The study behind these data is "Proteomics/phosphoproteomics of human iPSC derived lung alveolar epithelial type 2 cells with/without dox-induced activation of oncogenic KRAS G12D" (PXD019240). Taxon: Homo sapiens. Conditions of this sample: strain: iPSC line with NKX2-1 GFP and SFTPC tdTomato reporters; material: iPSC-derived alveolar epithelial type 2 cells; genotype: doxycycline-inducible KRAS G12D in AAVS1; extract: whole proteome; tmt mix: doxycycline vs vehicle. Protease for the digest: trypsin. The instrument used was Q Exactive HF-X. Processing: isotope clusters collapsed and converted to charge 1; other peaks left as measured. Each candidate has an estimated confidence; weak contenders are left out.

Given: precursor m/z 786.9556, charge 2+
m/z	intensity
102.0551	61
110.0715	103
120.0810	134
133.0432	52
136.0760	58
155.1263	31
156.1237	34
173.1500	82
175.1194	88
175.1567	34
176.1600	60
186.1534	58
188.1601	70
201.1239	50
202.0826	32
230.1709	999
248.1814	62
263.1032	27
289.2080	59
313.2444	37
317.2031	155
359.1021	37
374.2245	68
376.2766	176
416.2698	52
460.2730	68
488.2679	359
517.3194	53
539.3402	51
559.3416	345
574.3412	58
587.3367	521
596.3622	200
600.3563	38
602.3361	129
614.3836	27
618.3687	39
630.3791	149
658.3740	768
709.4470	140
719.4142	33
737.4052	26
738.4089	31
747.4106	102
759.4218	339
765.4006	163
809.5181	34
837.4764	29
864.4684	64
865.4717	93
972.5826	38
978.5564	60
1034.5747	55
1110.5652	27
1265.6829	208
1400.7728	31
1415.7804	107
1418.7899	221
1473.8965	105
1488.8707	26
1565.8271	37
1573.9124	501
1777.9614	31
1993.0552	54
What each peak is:
tag ion 230.1709
y3 596.3622
y1 376.2766
b1 317.2031
a1 289.2080
Imm-Y 136.0760
b8 1034.5747
y2 539.3402
ID: [+229.1629]-SLLM[+15.9949]VTSGYK[+229.1629]
Certainty: 90%
Theoretical neutral mass: 1571.8999 Da; Mass error: -2.0 ppm; Explained intensity: 22%; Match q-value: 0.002; Protein: Protein EFR3 homolog A (EFR3A, Q14156); Residues: 439-448; Protein's organism: Homo sapiens; Measured neutral mass: 1571.897 Da; Stretches of unproven order: L2-S7